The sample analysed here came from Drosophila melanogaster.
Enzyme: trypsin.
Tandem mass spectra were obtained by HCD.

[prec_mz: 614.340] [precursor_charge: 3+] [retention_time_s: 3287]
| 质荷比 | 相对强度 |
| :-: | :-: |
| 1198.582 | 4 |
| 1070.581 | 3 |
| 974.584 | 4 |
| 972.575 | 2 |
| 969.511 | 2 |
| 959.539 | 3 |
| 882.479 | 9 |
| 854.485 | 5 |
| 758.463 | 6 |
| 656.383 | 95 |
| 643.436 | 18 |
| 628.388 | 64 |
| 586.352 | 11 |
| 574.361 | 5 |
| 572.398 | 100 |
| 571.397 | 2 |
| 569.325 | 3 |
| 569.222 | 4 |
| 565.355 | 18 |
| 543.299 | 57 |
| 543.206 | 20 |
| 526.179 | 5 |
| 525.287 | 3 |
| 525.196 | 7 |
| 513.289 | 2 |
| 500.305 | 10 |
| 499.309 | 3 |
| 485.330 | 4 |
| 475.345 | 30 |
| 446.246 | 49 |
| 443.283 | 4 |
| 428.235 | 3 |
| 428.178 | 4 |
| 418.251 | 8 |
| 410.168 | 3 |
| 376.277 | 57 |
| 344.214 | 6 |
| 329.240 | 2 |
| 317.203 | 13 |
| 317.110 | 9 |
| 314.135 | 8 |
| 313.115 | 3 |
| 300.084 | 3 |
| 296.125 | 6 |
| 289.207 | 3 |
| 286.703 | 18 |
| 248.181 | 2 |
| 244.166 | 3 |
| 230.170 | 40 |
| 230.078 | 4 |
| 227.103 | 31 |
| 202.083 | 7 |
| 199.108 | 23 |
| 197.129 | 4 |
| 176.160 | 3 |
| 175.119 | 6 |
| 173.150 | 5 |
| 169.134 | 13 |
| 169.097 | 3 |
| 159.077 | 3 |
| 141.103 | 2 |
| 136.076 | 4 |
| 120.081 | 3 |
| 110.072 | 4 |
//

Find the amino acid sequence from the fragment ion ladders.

Precursor m/z 614.340, charge 3+, neutral mass 1839.998 Da.

The y ladder begins at 19.018 (water plus a proton) and is read from the C-terminus:
y1 376.277: +357.259 = K(+229.16)
y2 475.345: +99.068 = V
y3 572.398: +97.053 = P
y4 643.436: +71.038 = A
y5 758.463: +115.027 = D
y7 959.539: +201.076 = a gap that may be N + S (this step gives no order)
Difference between MH+ and the last y ion: 881.47 = an unassigned stretch

b-ion series, N-terminus onward, starting at 1.007 (a proton):
b1 317.203: +316.196 = S with the terminal +229.16
b2 446.246: +129.043 = E
b3 543.299: +97.053 = P
b4 656.383: +113.084 = L/I
b6 882.479: +226.096 = a gap that may be E + P (this step gives no order)
b7 969.511: +87.032 = S
b9 1198.582: +229.071 = a gap that may be D + N (this step gives no order)

Given the precursor mass, the b ion at 969.511 and the y ion at 758.463 break bonds that are 114.04 apart: N

The steps fix (+229.16)-SEPL<gap 226.096>SNDAPVK(+229.16), where a mass stands for residues that they leave open. Each L may be isoleucine.

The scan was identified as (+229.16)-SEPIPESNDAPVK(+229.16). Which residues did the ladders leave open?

226.096 = PE (calculated 226.095)
Peptide mass: 1839.998 Da (calculated).

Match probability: 99%
Fragment matches:
- AP-CO internal, 141.103
- AP internal, 169.097
- PV-CO internal, 169.134
- PV internal, 197.129
- EP-CO internal, 199.108
- SN internal, 202.083
- EP internal, 227.103
- ND internal, 230.078
- intact tag, 230.170
- y3++, 286.703
- a1, 289.207
- PES-H2O internal, 296.125
- PES internal, 314.135
- SND internal, 317.110
- b1, 317.203
- y1, 376.277
- a2, 418.251
- PESN internal, 428.178
- b2-H2O, 428.235
- b2, 446.246
- y2, 475.345
- b3-H2O, 525.287
- PESND internal, 543.206
- b3, 543.299
- y3, 572.398
- a4, 628.388
- y4, 643.436
- b4, 656.383
- y5, 758.463
- a6, 854.485
- b6, 882.479
- y7, 959.539
- b7, 969.511
- b9, 1198.582